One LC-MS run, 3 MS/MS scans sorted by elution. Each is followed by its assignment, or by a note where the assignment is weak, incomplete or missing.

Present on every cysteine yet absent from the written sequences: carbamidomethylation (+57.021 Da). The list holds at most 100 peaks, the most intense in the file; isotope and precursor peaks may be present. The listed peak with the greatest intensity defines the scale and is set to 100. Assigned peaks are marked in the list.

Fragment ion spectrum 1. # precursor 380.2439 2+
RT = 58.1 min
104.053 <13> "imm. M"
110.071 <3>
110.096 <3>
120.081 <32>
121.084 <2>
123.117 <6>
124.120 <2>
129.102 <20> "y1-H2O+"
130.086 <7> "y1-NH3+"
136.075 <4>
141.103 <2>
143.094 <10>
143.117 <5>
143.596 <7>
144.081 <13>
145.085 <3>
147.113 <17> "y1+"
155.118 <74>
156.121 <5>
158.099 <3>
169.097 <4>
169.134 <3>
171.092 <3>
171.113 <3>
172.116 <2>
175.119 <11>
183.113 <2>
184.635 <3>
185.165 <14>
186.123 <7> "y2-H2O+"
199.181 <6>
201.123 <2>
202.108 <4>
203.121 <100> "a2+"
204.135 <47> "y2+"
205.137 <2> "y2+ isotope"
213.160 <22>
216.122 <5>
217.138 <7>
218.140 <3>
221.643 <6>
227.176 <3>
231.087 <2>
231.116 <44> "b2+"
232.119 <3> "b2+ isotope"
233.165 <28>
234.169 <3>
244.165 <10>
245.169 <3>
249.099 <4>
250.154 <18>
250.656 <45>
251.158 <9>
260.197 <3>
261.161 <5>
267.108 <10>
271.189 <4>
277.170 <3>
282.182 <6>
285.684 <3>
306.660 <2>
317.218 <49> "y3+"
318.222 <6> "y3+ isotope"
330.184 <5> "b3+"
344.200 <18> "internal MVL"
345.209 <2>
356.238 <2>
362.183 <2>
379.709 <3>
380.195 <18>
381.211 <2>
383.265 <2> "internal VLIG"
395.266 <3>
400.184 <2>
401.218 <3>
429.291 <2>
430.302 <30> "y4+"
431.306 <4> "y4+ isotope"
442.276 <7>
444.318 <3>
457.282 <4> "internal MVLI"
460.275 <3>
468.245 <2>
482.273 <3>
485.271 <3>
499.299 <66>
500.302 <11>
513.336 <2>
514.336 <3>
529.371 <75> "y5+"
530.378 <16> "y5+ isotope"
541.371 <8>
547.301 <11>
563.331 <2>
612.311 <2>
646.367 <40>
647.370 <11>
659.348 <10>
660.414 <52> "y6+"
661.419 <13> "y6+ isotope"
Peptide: VMVLIGK
Estimated probability: 0.99

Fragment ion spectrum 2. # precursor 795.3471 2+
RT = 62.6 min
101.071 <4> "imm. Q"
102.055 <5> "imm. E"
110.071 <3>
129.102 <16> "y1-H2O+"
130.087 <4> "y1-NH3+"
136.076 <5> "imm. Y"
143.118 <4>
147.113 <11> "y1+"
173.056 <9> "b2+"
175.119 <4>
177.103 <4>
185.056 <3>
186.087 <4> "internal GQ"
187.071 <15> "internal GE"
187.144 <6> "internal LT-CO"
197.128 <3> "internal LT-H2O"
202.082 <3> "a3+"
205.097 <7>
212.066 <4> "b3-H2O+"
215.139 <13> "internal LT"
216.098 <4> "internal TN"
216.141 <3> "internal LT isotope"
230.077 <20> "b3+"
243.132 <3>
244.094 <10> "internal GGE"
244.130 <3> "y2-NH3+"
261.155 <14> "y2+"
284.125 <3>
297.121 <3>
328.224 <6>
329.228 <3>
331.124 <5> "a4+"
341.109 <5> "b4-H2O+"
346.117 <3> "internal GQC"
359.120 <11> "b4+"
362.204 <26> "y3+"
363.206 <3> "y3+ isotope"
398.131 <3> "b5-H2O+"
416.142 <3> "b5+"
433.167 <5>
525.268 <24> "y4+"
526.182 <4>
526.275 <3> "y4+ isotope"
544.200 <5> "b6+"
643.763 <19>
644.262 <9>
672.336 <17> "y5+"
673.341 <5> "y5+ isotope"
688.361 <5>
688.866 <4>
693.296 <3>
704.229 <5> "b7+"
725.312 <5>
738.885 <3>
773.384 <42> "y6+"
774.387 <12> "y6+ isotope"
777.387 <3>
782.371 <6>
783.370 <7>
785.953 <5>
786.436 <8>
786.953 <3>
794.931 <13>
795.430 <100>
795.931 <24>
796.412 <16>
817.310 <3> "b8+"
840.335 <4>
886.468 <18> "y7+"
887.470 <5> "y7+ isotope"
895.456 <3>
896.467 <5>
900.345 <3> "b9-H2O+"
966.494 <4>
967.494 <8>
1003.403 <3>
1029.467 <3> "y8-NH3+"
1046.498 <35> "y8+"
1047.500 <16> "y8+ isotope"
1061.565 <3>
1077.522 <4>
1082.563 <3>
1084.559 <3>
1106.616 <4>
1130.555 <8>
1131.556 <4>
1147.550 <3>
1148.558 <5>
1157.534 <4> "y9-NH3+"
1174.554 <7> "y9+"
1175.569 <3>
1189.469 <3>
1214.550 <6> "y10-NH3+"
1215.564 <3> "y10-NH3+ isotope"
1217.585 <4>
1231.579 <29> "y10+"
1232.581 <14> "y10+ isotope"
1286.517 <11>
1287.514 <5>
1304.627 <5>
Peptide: DGGEGQCLTFYTNK
Estimated probability: 0.50
Other candidates: DGGEGQCITFYTNK - 0.50
The sequence fits with Ile and with Leu.

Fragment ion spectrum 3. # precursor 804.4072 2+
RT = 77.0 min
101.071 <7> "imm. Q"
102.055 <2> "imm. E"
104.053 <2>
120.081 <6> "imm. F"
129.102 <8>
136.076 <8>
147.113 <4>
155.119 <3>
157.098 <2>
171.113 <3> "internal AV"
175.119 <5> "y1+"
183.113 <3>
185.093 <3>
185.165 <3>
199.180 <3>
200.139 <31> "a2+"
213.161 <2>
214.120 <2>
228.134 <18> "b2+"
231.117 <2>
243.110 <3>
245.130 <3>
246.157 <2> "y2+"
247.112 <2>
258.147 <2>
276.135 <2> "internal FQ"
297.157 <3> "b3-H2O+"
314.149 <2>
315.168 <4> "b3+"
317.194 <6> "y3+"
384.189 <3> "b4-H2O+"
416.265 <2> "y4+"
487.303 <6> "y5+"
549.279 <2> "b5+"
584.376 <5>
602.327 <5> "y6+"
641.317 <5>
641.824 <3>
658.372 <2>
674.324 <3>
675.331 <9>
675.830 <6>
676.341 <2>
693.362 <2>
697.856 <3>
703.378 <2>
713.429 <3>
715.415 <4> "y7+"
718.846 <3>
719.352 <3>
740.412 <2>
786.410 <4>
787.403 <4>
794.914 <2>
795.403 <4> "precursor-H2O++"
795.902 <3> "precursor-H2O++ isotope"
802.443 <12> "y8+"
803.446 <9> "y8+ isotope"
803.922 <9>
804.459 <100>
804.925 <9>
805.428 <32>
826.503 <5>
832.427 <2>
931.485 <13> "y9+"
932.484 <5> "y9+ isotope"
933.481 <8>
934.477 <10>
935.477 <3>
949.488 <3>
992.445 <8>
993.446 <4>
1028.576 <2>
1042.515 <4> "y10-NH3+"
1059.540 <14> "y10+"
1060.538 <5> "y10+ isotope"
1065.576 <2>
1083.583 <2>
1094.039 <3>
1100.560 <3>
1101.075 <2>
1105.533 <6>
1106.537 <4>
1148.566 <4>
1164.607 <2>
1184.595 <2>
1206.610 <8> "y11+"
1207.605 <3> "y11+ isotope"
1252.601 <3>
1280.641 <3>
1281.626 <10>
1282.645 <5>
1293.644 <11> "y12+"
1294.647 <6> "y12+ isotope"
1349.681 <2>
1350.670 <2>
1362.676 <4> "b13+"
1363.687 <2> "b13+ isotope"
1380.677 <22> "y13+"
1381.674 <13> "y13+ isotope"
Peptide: NISSFQESLDAVAAR
Estimated probability: 0.99

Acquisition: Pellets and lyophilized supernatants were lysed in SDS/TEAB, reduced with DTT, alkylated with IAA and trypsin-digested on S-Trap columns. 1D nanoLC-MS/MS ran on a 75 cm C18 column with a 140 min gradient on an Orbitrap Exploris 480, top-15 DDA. The peptides result from digestion with trypsin. Instrument: Orbitrap Exploris 480 (fragmentation by HCD).